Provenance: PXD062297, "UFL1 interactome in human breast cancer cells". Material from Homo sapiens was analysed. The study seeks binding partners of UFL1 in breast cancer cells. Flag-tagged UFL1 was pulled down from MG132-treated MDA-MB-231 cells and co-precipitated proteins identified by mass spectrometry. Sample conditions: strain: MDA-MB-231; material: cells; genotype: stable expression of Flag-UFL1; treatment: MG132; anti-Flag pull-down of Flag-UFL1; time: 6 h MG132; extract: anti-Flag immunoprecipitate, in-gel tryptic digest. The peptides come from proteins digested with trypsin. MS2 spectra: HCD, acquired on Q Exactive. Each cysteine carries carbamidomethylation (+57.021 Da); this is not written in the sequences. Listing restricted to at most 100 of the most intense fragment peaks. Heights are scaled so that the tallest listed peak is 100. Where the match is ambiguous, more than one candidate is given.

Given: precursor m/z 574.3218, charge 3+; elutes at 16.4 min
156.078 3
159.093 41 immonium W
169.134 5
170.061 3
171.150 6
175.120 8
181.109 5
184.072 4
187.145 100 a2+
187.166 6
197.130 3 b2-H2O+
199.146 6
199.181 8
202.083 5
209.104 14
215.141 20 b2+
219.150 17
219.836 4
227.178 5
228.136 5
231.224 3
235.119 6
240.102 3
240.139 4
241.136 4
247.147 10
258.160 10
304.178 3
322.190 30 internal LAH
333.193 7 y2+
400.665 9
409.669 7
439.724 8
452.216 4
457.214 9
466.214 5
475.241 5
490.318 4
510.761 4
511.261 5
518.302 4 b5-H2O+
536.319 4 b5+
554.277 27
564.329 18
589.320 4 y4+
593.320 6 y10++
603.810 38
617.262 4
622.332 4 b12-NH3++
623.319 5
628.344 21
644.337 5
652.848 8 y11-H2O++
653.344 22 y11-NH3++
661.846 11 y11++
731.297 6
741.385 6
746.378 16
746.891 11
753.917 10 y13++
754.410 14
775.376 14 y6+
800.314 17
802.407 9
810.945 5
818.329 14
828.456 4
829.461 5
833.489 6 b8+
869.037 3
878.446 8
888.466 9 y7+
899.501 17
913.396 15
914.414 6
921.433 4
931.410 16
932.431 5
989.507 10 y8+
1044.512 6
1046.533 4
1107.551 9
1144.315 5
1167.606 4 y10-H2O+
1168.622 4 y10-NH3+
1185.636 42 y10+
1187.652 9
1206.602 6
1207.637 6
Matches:
1. TLLAHPVTLGEQQWK (firm, 99%)
Modified residues: none
Precursor mass error: +7.4 ppm
Explained intensity: 40%
Cleavages seen: 8 of 14
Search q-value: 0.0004
Protein: Ankyrin repeat domain-containing protein 1 (ANKRD1, Q15327)
Location: 47-61
Taxon: Homo sapiens
Neutral mass: 1719.944 Da
Order not shown by the fragments: T1-L2, L3-A4, P6-V7, G10-E11, W14-K15